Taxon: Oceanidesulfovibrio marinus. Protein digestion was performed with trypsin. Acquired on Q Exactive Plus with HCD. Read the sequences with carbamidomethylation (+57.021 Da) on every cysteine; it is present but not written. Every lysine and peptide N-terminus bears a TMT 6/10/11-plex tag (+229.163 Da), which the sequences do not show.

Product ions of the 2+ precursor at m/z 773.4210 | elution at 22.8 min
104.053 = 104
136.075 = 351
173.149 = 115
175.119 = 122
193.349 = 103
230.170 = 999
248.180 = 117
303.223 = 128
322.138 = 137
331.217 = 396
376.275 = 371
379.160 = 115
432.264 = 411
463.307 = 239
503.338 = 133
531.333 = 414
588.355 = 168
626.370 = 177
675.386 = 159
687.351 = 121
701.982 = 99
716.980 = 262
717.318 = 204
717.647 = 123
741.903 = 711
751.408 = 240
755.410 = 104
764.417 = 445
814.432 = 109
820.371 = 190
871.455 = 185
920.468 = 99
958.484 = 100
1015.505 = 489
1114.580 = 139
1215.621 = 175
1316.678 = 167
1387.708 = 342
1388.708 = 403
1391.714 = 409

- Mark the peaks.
  y1+ 376.275
y2+ 463.307
y3+ 626.370
y5+ 814.432
y6+ 871.455
y7+ 958.484
y8+ 1015.505
y9+ 1114.580
y10+ 1215.621
b1+ 331.217
b2+ 432.264
b3+ 531.333
b4+ 588.355
b5+ 675.386
b8+ 920.468
a1+ 303.223
a3+ 503.338
precursor-H2O++ 764.417
imm M 104.053
imm Y 136.075
tag ion 230.170

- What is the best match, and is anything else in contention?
  TTVGSGGMYSK (99%)

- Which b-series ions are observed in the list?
  b1, b2, b3, b4, b5 and b8.

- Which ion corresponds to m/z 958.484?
  The peak at m/z 958.484 comes from y7+, that is, the last 7 residues (SGGMYSK), charge 1+.

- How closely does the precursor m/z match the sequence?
  The expected m/z is 773.4210, making the error 0.0 ppm.

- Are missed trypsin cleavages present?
  There are none.